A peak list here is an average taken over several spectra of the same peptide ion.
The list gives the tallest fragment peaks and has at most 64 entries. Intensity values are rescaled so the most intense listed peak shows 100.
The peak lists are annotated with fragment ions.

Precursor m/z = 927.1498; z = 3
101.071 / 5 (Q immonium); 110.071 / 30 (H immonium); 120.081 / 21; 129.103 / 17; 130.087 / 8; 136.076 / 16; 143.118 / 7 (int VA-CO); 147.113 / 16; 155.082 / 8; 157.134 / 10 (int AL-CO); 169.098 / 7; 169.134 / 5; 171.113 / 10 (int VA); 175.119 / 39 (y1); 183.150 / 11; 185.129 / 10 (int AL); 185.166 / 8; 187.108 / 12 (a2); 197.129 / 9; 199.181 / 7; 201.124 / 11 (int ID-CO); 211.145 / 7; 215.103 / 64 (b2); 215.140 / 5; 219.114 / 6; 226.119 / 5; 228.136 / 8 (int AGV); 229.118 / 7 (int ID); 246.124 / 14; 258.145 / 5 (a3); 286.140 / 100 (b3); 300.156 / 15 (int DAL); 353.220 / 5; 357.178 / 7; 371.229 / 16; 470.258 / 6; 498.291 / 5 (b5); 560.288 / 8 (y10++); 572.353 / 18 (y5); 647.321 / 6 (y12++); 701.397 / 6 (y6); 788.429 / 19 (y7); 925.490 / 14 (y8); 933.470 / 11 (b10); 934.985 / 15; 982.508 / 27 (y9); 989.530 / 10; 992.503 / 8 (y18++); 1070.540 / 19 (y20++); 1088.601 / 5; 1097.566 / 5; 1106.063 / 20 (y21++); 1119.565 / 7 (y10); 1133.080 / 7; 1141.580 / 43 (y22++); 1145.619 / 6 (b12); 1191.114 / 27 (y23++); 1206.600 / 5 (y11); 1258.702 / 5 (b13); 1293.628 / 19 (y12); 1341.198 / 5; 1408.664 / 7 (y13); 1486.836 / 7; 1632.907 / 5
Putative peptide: VDALVAAGVDVLLIDSSHGHSEGVLQR and a sodium ion in place of a proton (+21.982 Da), position not fixed by the fragments, 99%
Protein match: Inosine-5'-monophosphate dehydrogenase (guaB, P0ADG7)
Protein positions: 234-260
Organism: Escherichia coli

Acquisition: The sample material stems from Escherichia coli. The fragmentation method was HCD.